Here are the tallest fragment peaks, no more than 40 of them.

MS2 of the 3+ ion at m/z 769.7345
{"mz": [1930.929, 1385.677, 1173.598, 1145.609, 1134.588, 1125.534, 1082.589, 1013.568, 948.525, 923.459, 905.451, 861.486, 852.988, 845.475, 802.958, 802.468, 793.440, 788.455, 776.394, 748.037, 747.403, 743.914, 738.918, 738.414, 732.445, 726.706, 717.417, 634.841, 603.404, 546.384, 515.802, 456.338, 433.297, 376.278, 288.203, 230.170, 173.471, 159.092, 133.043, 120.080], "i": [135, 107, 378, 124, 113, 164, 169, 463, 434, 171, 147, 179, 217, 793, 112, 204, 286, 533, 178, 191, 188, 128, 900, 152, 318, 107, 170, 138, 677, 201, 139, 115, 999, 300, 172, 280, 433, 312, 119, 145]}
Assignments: y1+ +K(+229.16) (376.278), y2+ +G (433.297), y3+ +L (546.384), y4+ +G (603.404), y5+ +E (732.445), y6+ +E (861.486), y7+ +S (948.525), y8+ +W (1134.588), b2+ +(+229.16)-II (456.338), b4+ +C(+57.02)T (717.417), b5+ +A (788.455), b6+ +G (845.475), b8+ +PA (1013.568), b9+ +C(+57.02) (1173.598), a9+ (1145.609), C(cam) immonium (133.043), W immonium (159.092), whole tag (230.170)
Top hit: (+229.16)-IIC(+57.02)TAGPAC(+57.02)WSEEGLGK(+229.16)
Probability correct: 0.99
Also possible: none
Error: +0.5 ppm
Backbone bonds with an ion: 13 of 16
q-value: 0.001
Source protein: Pyruvate kinase (CHLRE_05g234700v5, A0A2K3DST4)
Order not fixed by the main ion series: I1-I2, C3-T4, P7-A8

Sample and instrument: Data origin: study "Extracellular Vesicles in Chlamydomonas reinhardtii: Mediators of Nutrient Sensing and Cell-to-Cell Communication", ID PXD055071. Source species: Chlamydomonas reinhardtii. Conditions of this sample: material: extracellular vesicles from culture medium. Enzyme: trypsin. Fragment spectra were generated by HCD and measured on Orbitrap Fusion.